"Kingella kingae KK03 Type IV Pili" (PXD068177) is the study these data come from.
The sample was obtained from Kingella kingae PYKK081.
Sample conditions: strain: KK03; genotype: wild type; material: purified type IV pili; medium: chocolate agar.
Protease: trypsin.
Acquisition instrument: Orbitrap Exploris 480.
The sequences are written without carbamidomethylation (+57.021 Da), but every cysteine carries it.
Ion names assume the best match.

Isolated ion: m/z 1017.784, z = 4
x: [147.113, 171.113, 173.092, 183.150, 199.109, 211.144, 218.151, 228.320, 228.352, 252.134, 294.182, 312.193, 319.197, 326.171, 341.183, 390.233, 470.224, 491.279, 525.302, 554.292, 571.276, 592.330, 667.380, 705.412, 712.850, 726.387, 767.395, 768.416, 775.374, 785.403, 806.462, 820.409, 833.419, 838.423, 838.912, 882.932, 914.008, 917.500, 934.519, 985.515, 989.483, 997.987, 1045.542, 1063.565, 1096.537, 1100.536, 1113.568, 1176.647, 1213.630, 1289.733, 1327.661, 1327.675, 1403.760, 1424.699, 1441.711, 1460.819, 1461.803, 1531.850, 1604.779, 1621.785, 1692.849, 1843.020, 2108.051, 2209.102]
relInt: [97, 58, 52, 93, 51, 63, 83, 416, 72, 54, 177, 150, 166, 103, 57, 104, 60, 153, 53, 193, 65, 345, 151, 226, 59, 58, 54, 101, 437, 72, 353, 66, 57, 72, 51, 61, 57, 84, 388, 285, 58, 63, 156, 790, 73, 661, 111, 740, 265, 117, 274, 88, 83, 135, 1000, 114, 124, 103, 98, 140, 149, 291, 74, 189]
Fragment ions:
147.11  y1
171.11  int PT-CO
173.09  int TA
183.15  int PI-CO
199.11  int PT
211.14  int PI
218.15  y2
294.18  int ITP-H2O
312.19  int ITP
319.20  y3
326.17  int LDP
341.18  int PTAA
390.23  y4
470.22  int PTAAE
491.28  y5
554.29  int PLTAGN
571.28  int PTAAET
592.33  y6
705.41  y7
712.85  b12-NH3++
775.37  b6
806.46  y8
820.41  b14++
882.93  b16-NH3++
917.50  y9-NH3
934.52  y9
985.52  b8
997.99  b18-NH3++
1045.54  y10-H2O
1063.57  y10
1100.54  b9
1113.57  b20++
1176.65  y11
1213.63  b10
1289.73  y12
1327.66  b11
1403.76  y13
1424.70  b12-NH3
1441.71  b12
1531.85  y15
1621.79  b14-H2O
1692.85  b15-H2O
1843.02  y18
2108.05  b19-NH3
2209.10  b20-NH3
Proposed peptide: FNERLDPIDINNPTAAETITPLTAGNLLEQTLTTATAK
Certainty: 0.99
Modified residues: none; Molecular formula: C177H291N47O62; Calculated monoisotopic mass: 4067.1063 Da; Explained intensity: 84%; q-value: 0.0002; Protein match: PilC1 (pilC1, B6SE66); Protein positions: 1017-1054; Protein's organism: Kingella kingae; Precursor neutral mass: 4067.107 Da